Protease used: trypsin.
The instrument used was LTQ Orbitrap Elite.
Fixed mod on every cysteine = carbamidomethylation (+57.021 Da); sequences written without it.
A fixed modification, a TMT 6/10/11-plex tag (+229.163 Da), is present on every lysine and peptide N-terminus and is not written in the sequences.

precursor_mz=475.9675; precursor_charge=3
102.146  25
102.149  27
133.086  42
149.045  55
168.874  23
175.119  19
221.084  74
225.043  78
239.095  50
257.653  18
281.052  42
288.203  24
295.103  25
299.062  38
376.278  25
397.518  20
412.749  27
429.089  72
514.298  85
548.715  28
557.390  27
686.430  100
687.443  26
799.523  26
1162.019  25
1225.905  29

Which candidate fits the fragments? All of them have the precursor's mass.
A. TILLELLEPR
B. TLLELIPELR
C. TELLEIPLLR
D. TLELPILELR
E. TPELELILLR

Pick B, TLLELIPELR. Series b and y, matched ions: 5 for A, 7 for B, 3 for C, 3 for D and 2 for E.

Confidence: confident, 99%
Annotation: b4+ 686.430; y4+ 514.298; b3+ 557.390; b5+ 799.523; y2+ 288.203; y1+ 175.119; y4++ 257.653